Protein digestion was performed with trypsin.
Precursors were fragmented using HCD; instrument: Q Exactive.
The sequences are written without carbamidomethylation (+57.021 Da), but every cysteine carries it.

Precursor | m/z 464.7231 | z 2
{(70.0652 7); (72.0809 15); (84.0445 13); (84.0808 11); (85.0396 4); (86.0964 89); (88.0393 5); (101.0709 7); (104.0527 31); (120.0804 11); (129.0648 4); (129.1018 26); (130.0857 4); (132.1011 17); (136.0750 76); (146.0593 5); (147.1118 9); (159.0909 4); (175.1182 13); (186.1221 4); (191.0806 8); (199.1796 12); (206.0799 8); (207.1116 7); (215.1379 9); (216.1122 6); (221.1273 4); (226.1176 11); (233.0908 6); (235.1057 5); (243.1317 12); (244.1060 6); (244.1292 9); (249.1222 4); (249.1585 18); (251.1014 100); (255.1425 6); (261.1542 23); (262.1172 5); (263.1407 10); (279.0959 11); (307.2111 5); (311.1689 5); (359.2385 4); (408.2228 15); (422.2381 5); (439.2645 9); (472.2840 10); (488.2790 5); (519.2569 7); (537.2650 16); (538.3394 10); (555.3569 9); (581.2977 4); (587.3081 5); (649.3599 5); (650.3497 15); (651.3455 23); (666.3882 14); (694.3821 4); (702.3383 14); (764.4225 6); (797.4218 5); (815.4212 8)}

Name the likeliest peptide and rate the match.
DYIEFNK
ID confidence: 0.99

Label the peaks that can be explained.
y1 147.1118 | y2 261.1542 | y3 408.2228 | y4 537.2650 | y5 650.3497 | b2 279.0959 | y1-18 129.1018 | y1-17 130.0857 | y2-17 244.1292 | y4-18 519.2569 | a1 88.0393 | a2 251.1014 | internal IE-28 215.1379 | internal IE 243.1317 | internal FN 262.1172 | imm E-18 84.0445 | imm K-17 84.0808 | imm L/I 86.0964 | imm F 120.0804 | imm Y 136.0750
Apparently also in the isolation window: YLYEIAR/2 at m/z 464.25, with y1 175.1182 | y3 359.2385 | y4 488.2790 | y5 651.3455 | y6 764.4225